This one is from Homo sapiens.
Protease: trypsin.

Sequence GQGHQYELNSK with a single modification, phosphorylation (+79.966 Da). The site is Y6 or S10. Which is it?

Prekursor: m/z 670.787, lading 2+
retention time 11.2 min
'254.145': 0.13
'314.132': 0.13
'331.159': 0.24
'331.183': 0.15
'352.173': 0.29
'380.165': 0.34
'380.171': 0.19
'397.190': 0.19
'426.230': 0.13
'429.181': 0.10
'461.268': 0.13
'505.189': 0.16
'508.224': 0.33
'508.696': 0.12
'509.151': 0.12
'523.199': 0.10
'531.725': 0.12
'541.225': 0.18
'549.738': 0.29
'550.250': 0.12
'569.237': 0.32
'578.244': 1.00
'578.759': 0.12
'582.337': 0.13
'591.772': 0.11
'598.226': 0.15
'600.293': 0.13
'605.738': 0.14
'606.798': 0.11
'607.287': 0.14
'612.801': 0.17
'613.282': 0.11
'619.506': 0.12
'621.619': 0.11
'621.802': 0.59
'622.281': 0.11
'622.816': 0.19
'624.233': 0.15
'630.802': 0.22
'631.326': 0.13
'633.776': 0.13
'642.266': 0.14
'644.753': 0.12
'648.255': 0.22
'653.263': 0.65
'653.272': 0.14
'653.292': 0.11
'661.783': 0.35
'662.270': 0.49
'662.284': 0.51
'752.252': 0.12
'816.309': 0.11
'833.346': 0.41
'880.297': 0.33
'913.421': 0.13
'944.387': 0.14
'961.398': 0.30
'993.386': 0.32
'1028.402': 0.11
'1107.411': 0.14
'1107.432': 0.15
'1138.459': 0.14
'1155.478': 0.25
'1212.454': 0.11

The signal assigned to b_7 at 880.297, b_8 at 993.386 and b_9 at 1107.432 is compatible with Y6 and not with S10. The residue carrying it is Y6: GQGHQY(+79.97)ELNSK.

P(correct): 0.99
Labelled peaks: {"y_3-NH3": 331.159, "a_4": 352.173, "b_4": 380.165, "y_4": 461.268, "b_5": 508.224, "HQY(+79.97) internal": 509.151, "y_8-NH3 2+": 541.225, "y_8 2+": 549.738, "y_9-H2O 2+": 569.237, "y_9 2+": 578.244, "prec-H3PO4 2+": 621.802, "y_10 2+": 642.266, "prec-H2O 2+": 661.783, "prec-NH3 2+": 662.270, "prec-H2O 2+ isotope": 662.284, "y_6-NH3": 816.309, "y_6": 833.346, "b_7": 880.297, "y_7-NH3": 944.387, "y_7": 961.398, "b_8": 993.386, "b_9": 1107.432, "y_9-NH3": 1138.459, "y_9": 1155.478}